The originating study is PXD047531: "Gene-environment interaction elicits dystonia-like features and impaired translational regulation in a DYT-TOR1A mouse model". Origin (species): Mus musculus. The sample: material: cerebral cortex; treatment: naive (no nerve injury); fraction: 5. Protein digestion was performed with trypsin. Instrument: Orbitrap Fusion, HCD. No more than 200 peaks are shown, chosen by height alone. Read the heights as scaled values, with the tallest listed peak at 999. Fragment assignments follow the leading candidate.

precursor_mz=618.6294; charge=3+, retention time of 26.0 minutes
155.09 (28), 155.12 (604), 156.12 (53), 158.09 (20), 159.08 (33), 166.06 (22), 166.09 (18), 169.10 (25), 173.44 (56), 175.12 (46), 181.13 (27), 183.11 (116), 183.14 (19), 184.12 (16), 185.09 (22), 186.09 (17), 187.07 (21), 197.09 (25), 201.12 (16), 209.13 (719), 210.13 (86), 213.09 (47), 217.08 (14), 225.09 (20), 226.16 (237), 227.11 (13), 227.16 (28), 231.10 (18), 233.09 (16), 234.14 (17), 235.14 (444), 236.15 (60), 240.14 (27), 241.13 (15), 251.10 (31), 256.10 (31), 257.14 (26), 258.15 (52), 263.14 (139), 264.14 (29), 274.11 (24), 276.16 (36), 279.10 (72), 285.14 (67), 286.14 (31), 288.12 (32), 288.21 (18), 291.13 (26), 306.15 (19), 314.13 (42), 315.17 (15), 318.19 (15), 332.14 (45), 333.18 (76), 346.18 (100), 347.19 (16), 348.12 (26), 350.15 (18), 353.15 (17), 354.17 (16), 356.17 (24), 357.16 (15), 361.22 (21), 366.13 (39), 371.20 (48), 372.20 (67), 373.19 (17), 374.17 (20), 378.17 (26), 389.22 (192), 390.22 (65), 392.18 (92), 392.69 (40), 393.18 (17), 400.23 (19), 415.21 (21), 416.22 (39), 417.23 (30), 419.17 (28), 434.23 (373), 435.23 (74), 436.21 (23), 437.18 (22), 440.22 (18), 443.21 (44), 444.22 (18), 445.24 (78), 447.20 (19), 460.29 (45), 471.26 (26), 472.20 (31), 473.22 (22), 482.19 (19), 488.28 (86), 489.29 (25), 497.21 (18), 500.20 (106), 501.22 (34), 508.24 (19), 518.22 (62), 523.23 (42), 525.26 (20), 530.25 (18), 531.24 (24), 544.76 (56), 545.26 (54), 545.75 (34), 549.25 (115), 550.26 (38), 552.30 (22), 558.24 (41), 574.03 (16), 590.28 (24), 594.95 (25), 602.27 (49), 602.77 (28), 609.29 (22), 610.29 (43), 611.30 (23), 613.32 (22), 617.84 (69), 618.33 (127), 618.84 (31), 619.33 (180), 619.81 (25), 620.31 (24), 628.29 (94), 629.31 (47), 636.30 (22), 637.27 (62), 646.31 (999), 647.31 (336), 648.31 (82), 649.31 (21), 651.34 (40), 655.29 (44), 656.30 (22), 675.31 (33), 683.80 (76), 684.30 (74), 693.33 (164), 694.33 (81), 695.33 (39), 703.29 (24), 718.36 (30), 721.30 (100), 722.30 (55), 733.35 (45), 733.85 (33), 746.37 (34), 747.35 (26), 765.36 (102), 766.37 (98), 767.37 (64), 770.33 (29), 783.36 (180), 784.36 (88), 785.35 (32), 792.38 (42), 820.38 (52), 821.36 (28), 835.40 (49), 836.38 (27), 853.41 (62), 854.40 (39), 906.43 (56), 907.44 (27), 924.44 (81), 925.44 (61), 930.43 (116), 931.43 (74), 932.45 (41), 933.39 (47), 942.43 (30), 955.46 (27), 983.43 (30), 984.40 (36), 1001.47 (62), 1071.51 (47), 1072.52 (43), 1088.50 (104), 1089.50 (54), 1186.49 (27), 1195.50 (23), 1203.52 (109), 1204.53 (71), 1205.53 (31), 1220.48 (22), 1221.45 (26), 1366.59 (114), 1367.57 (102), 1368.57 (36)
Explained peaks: 276.16 y2 | 333.18 y3 | 434.23 y4 | 549.25 y5 | 646.31 y6 | 783.36 y7 | 392.18 y7^2 | 930.43 y8 | 1001.47 y9 | 1088.50 y10 | 544.76 y10^2 | 1203.52 y11 | 602.27 y11^2 | 1366.59 y12 | 683.80 y12^2 | 226.16 b2 | 389.22 b3 | 488.28 b4 | 651.34 b5 | 766.37 b6 | 853.41 b7 | 924.44 b8 | 1071.51 b9 | 854.40 b15^2 | 258.15 y2-H2O | 416.22 y4-H2O | 531.24 y5-H2O | 628.29 y6-H2O | 765.36 y7-H2O | 1186.49 y11-NH3 | 209.13 b2-NH3 | 371.20 b3-H2O | 372.20 b3-NH3 | 471.26 b4-NH3 | 835.40 b7-H2O | 836.38 b7-NH3 | 906.43 b8-H2O | 361.22 a3 | 460.29 a4 | 159.08 internal-SA | 185.09 internal-PD-CO | 187.07 internal-GE | 213.09 internal-PD | 217.08 internal-DT | 235.14 internal-YV-CO | 251.10 internal-YD-CO | 263.14 internal-YV | 274.11 internal-DSA | 279.10 internal-YD | 285.14 internal-FH | 314.13 internal-PDT | 348.12 internal-YDS-H2O | 356.17 internal-AFH | 366.13 internal-YDS | 497.21 internal-FHPD | 500.20 internal-PDTGE | 210.13 b2-NH3 13C | 227.16 b2 13C | 236.15 internal-YV-CO 13C | 264.14 internal-YV 13C | 392.69 y7^2 13C | 393.18 y7^2 13C2 | 435.23 y4 13C | 489.29 b4 13C | 545.26 y10^2 13C | 647.31 y6 13C | 648.31 y6 13C2 | 649.31 y6 13C3 | 684.30 y12^2 13C | 784.36 y7 13C | 925.44 b8 13C | 931.43 y8 13C | 1072.52 b9 13C | 1204.53 y11 13C | 1205.53 y11 13C2
Match: (+26)-AKYVYDSAFHPDTGEK
Conf.: 85%
Modifications: an acetaldehyde adduct on the N-terminus; Precursor error: +1.7 ppm; Explained intensity: 60%; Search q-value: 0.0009; Protein match: Sideroflexin-3 (Sfxn3, Q91V61); Position in protein: 70-85; Species: Mus musculus; Observed mass: 1852.866 Da; Order taken from the database: A1-K2